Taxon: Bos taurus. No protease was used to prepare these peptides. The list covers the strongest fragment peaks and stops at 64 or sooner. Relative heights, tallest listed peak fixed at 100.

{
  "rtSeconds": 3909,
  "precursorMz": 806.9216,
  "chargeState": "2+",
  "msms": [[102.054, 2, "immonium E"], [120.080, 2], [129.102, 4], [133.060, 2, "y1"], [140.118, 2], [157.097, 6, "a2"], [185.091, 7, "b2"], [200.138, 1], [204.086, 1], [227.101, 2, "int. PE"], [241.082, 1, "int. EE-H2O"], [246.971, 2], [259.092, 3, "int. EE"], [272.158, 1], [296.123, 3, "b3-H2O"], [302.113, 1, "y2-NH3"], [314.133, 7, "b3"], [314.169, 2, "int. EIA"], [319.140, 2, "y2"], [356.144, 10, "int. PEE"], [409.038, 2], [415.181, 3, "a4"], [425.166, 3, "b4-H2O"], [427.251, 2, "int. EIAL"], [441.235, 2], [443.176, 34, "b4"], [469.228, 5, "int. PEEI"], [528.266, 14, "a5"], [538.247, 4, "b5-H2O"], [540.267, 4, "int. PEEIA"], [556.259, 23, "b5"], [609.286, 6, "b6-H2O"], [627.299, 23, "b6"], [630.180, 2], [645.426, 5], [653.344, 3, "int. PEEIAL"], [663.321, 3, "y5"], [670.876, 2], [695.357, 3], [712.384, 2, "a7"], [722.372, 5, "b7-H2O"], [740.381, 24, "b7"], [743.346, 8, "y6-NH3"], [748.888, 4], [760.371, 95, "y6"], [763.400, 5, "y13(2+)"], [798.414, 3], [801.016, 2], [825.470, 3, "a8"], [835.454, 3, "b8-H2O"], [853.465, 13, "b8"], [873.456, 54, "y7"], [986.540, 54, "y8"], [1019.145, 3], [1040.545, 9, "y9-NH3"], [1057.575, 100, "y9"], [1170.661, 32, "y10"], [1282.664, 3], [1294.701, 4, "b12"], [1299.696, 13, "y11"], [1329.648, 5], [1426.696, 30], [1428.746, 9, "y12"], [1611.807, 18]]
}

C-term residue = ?
N (asparagine).

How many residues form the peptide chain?
Residue count: 14.

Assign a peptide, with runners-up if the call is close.
SPEEIALLPRTSWN (high)

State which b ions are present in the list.
b2, b3, b4, b5, b6, b7, b8 and b12.

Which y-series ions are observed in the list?
y1, y2, y5, y6, y7, y8, y9, y10, y11, y12 and y13.

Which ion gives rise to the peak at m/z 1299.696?
The annotation at m/z 1299.696 is y11, which stands for the last 11 residues (EIALLPRTSWN), charge 1+.